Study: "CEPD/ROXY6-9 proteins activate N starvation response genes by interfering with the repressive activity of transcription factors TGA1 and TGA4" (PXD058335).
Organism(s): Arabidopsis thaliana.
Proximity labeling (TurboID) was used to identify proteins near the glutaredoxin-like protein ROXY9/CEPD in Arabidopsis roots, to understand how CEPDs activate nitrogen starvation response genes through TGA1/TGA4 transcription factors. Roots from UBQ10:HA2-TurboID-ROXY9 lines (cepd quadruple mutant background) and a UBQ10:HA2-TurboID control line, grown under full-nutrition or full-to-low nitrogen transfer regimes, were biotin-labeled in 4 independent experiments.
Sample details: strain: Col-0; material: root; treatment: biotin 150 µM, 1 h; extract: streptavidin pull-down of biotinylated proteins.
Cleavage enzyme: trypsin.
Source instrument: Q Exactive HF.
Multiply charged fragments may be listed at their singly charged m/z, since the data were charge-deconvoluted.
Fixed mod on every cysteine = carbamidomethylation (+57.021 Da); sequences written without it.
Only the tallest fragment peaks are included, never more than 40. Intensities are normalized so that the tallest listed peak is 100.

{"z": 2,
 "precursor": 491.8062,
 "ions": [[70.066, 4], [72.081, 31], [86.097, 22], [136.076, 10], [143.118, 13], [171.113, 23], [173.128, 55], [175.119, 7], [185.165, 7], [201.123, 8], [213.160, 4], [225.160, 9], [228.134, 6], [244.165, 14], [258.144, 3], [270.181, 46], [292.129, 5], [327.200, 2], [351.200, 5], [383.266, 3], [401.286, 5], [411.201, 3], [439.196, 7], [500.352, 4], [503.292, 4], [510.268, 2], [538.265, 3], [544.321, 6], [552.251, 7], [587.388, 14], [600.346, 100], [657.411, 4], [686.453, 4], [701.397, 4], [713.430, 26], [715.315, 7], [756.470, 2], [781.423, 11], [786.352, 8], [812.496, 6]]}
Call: GLVLPSQIR
Conf.: secure
Not ruled out: nothing close
Chemical formula: C44H79N13O12 | Precursor mass error: +0.7 ppm | Matched intensity: 59% | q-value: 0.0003 | Observed mass: 981.598 Da
Fragment assignments: immonium P 70.066 | immonium V 72.081 | immonium L/I 86.097 | a(2) 143.118 | b(2) 171.113 | y(1) 175.119 | int LV-CO 185.165 | int LV 213.160 | b(3) 270.181 | b(4) 383.266 | y(4) 503.292 | y(5) 600.346 | y(6) 713.430 | y(7) 812.496